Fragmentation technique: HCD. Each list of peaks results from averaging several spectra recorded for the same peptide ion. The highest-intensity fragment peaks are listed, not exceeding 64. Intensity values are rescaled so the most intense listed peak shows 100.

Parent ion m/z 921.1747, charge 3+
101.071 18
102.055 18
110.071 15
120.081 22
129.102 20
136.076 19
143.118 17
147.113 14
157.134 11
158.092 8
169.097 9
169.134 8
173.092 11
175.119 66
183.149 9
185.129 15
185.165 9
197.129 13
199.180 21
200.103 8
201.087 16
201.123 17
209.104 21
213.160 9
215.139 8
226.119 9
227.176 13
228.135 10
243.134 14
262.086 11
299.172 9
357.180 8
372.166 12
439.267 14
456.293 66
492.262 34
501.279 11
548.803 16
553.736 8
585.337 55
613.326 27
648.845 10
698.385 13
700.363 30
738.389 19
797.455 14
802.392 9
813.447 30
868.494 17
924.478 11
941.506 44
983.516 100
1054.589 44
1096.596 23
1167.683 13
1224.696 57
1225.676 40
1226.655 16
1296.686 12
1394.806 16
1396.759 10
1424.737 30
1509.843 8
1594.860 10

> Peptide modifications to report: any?
No, none.

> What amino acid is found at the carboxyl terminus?
The residue is arginine (R).

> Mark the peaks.
175.119 (y1), 456.293 (y4), 585.337 (y5), 700.363 (y6), 813.447 (y7), 941.506 (y8), 1054.589 (y9), 1167.683 (y10), 1224.696 (y11), 1394.806 (y13), 185.129 (b2), 698.385 (b6), 797.455 (b7), 868.494 (b8), 983.516 (b9), 492.262 (b9(2+)), 1096.596 (b10), 548.803 (b10(2+)), 613.326 (b11(2+)), 1296.686 (b12), 648.845 (b12(2+)), 1424.737 (b14), 1594.860 (b16), 158.092 (y1-NH3), 439.267 (y4-NH3), 924.478 (y8-NH3), 157.134 (a2), 1396.759 (a14), 169.097 (internal PA), 173.092 (internal EA-CO), 199.180 (internal II-CO), 200.103 (internal AAG), 201.087 (internal EA), 215.139 (internal LE-CO), 227.176 (internal II), 228.135 (internal GIG), 243.134 (internal LE), 299.172 (internal AGIG), 357.180 (internal QID), 101.071 (Imm-Q), 102.055 (Imm-E)

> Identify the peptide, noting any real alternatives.
LALRDEVADLEAAGIGIIQIDEPALR
Estimated confidence: firm

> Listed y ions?
y1, y4, y5, y6, y7, y8, y9, y10, y11 and y13.